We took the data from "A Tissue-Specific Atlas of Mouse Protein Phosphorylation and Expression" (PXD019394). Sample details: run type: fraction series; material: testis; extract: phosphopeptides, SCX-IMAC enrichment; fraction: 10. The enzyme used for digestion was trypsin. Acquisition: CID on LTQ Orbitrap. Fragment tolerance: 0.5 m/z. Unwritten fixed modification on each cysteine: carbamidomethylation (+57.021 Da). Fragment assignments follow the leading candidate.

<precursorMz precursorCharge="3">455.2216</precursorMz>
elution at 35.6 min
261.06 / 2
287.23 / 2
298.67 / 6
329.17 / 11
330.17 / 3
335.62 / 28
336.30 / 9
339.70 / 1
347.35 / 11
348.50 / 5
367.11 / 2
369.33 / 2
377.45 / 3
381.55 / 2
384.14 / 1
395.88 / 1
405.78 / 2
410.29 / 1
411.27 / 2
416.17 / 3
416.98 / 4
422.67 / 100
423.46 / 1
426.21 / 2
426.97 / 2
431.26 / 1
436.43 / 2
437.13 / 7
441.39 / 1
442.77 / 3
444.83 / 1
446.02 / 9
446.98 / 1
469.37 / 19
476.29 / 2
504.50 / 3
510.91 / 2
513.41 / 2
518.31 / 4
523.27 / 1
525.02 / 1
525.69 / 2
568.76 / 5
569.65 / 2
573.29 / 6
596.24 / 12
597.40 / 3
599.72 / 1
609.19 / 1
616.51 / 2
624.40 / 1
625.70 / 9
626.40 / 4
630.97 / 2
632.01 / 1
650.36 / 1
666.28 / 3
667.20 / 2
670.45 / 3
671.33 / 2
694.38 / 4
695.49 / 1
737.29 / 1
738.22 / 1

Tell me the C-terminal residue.
Arginine, R.

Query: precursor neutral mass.
The value is 1362.643 Da, the product of (m/z − 1.00728) and 3.

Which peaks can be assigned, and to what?
329.17: y3, 476.29: y4, 573.29: y5, 670.45: y6, 335.62: y6++, 568.76: y9++, 625.70: y10++, 694.38: b5, 377.45: y7-H3PO4++, 596.24: b5-H3PO4, 298.67: b5-H3PO4++, 347.35: b6-H3PO4++, 469.37: b8-H3PO4++, 422.67: p-H3PO4+++, 597.40: b5-H3PO4 iso1, 695.49: b5 iso1

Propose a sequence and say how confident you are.
LNRET(ph)PPFPGR
Confidence: firm
Runners-up: none close

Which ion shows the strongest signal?
You are looking at p-H3PO4+++ at m/z 422.67, which corresponds to the whole peptide after loss of phosphoric acid.